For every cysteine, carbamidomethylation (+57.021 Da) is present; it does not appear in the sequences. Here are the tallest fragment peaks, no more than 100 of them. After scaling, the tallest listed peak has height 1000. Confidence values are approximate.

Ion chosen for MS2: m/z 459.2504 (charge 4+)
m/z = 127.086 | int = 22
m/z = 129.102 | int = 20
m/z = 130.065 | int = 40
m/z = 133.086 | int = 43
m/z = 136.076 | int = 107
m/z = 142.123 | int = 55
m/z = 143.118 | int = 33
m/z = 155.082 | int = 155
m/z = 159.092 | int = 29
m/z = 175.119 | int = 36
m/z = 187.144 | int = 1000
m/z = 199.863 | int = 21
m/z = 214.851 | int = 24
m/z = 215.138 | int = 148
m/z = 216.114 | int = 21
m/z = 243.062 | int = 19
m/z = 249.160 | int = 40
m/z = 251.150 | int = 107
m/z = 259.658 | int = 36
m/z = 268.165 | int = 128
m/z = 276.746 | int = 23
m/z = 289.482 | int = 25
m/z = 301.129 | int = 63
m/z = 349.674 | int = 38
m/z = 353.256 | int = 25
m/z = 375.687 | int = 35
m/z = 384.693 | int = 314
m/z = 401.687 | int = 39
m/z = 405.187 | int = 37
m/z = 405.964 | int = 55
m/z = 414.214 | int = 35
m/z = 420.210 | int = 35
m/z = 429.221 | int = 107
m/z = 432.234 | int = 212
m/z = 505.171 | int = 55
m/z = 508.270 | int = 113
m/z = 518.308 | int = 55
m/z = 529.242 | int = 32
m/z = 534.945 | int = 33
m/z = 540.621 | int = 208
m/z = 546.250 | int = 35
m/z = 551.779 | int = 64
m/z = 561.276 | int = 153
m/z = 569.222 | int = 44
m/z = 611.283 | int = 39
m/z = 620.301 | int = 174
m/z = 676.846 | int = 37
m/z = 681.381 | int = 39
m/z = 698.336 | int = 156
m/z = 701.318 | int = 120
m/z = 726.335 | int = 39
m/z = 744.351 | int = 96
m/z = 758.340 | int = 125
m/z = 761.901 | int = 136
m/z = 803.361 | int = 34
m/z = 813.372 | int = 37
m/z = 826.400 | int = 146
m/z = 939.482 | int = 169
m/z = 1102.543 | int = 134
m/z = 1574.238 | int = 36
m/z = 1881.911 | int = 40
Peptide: TIPGILHYIQHEWAR
Conf.: 99%
PTMs: none; Molecular formula: C86H128N24O21; Calculated monoisotopic mass: 1832.9686 Da; Error: +2.1 ppm; Explained intensity: 67%; Species: Homo sapiens; Order not fixed by the main ion series: T1-I2, G4-I5, W13-A14
Peaks accounted for:
175.119  y1
432.234  y3
561.276  y4
698.336  y5
349.674  y5++
826.400  y6
939.482  y7
1102.543  y8
551.779  y8++
620.301  y9++
676.846  y10++
761.901  y12++
508.270  y12+++
540.621  y13+++
215.138  b2
405.187  y6-NH3++
187.144  a2
127.086  int. PG-CO
155.082  int. PG
251.150  int. LH
268.165  int. IPG
301.129  int. HY
414.214  int. LHY
518.308  int. PGILH
136.076  Imm-Y
159.092  Imm-W

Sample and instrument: The material is from Homo sapiens. Experimental condition: material: peripheral blood mononuclear cell nuclear extract; treatment: none (nuclear proteome); extract: nuclear extract, FASP digest; method: label-free, SAX fractionation; fraction: SAX pH 4. Note that fragmentation was by HCD.